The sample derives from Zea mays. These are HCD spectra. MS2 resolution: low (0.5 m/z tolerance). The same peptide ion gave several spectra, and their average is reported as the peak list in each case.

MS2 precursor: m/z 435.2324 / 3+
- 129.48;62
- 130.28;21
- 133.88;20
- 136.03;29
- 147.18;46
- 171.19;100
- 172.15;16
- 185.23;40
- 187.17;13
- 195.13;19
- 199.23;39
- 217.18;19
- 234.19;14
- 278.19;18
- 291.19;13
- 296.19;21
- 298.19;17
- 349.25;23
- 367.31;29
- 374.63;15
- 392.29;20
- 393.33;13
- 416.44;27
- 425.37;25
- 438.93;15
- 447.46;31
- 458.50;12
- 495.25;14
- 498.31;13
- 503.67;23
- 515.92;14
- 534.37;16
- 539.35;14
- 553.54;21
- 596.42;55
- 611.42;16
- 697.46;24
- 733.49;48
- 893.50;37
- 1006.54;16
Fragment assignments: {"147.18": "y_1", "234.19": "y_2", "291.19": "y_3", "392.29": "y_4", "539.35": "y_5", "596.42": "y_6", "733.49": "y_7", "367.31": "y_7^2", "893.50": "y_8", "447.46": "y_8^2", "1006.54": "y_9", "503.67": "y_9^2", "553.54": "y_10^2", "199.23": "b_2", "217.18": "y_2-NH3", "498.31": "b_9-H2O^2", "171.19": "a_2"}
Proposed peptides:
- VVVLC(cam)HGFTGSK | 99%
PTMs: carbamidomethylation on C5 | Calculated monoisotopic mass: 1302.6754 Da | Matched intensity: 52% | Residues whose order the peaks leave open: none